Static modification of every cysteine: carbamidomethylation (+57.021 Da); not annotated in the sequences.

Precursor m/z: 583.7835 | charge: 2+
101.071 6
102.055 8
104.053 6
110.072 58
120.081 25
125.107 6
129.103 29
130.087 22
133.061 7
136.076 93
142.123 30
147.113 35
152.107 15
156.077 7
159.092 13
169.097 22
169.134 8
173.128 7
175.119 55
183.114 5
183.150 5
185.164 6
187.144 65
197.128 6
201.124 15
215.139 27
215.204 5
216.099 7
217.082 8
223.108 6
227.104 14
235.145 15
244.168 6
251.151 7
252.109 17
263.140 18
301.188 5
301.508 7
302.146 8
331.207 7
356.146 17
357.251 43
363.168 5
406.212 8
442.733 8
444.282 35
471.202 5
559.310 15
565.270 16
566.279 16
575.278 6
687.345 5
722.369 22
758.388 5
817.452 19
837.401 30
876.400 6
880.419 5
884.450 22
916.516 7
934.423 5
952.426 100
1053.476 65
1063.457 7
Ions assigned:
  952.426 y8
  136.076 Y immonium
  187.144 a2
  1053.476 y9
  357.251 y3
  444.282 y4
  147.113 y1
  837.401 y7
  129.103 y1-H2O
  215.139 b2
  130.087 y1-NH3
  722.369 y6
  559.310 y5
  217.082 internal TD
  197.128 b2-H2O
  934.423 y8-H2O
What it could be:
#1 LTDDYDSPIK	99%
Calculated mass: 1165.5503 Da
Error: +1.9 ppm
Species: Gallus gallus
Residues whose order the peaks leave open: P8-I9

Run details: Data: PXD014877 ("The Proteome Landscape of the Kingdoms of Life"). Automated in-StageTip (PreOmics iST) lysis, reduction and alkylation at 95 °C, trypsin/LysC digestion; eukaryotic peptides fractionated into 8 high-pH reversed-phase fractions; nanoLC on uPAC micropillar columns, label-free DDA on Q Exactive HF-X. Sample conditions: organism: Gallus gallus; fraction: high-pH fraction 7. Proteins were proteolysed with trypsin. The peptide ions were fragmented by HCD.